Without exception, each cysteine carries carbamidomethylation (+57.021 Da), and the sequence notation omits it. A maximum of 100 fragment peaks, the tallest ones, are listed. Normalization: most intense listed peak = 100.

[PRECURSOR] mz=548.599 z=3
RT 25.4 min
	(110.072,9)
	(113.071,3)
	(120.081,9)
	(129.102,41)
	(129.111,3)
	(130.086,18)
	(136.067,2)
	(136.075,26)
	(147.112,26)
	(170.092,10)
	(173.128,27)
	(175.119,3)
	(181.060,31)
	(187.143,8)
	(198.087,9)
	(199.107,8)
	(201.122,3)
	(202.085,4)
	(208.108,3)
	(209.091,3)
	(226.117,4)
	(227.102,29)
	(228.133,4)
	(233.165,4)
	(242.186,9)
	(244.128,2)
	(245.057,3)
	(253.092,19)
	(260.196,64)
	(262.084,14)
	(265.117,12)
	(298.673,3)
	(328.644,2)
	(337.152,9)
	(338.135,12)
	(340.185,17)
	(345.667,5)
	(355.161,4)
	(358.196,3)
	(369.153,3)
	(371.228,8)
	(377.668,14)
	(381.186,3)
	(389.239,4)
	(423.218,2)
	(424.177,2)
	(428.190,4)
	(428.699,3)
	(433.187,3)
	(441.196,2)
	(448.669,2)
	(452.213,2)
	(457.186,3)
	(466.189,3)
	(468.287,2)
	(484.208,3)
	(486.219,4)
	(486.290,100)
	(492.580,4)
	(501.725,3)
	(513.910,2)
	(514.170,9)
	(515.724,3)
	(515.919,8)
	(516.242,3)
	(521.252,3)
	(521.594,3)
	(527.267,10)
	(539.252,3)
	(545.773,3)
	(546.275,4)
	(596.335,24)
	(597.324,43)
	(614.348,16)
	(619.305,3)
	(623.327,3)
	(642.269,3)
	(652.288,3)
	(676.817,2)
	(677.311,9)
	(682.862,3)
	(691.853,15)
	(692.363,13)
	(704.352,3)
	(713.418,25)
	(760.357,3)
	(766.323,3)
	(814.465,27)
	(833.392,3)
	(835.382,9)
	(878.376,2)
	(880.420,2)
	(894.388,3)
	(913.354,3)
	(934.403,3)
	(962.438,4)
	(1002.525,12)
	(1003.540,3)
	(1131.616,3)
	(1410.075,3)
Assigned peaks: y1 (147.112) | y2 (260.196) | y3 (389.239) | y4 (486.290) | y5 (614.348) | y6 (713.418) | y7 (814.465) | y9 (1002.525) | y11++ (623.327) | y12++ (691.853) | b2 (262.084) | b4 (514.170) | b5 (642.269) | b8++ (466.189) | b9++ (515.724) | y1-H2O (129.102) | y1-NH3 (130.086) | y2-H2O (242.186) | y3-H2O (371.228) | y5-H2O (596.335) | y5-NH3 (597.324) | y5-H2O++ (298.673) | b2-CH4SO (198.087) | b2-NH3 (245.057) | b7-CH4SO (766.323) | b8-H2O (913.354) | b8-H2O++ (457.186) | precursor-CH4SO+++ (527.267) | internal TV-CO (173.128) | internal PE-CO (199.107) | internal TV (201.122) | internal PE-H2O (209.091) | internal QP (226.117) | internal PE (227.102) | internal VQ (228.133) | internal DK (244.128) | internal HD (253.092) | internal QPE-H2O (337.152) | internal PEL (340.185) | internal QPE (355.161) | internal HDK (381.186) | H immonium (110.072)
Best hit: NM[Oxidation]HDKGMTVQPELK - high
PTMs: oxidation on M2
Calculated mass: 1642.7807 Da
Bond coverage: 11 of 13
Protein's organism: Homo sapiens
Order not fixed by the main ion series: N1-M2, G6-M7

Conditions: Species of origin: Homo sapiens. Fragmented by HCD.